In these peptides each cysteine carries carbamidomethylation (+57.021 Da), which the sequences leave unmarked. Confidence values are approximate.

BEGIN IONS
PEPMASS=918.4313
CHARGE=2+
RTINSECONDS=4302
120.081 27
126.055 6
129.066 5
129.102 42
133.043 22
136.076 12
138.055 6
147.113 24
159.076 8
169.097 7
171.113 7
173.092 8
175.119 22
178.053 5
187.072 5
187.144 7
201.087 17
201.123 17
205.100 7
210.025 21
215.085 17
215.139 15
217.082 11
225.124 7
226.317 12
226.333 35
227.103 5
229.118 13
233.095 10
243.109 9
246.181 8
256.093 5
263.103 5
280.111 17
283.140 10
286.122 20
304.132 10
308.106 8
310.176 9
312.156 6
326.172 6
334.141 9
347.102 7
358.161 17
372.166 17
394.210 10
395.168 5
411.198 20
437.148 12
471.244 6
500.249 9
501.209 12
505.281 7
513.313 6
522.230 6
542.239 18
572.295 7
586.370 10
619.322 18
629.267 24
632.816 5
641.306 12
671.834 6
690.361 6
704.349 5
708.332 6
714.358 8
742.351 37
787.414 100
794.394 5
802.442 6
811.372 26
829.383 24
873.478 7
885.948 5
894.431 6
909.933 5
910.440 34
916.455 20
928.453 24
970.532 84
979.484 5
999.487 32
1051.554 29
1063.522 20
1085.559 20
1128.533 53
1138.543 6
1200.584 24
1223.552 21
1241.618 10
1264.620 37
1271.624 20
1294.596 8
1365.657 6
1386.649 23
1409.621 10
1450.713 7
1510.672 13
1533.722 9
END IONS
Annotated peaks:
147.113: y1
1241.618: y9
205.100: b2
334.141: b3
708.332: b6
999.487: b8
500.249: b8^2
1128.533: b9
129.102: y1-18
909.933: precursor-17^2
120.081: F immonium
136.076: Y immonium
Putative peptide: FGENFIKYEEEM[+15.9949]RK
Match confidence: probable, 90%
Modified residues: oxidation on M12; Mass error: -4.3 ppm; Intensity explained: 15%; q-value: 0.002; From protein: Purine-rich element-binding protein gamma (Purg, A6IVT5); Position in protein: 314-327

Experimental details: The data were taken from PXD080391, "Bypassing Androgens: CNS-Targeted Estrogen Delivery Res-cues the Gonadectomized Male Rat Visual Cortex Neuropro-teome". Material from Rattus norvegicus was analysed. Recorded for this sample: strain: Brown Norway; material: visual cortex. The sample was digested using trypsin. Mass spectrometer used: Orbitrap Exploris 480.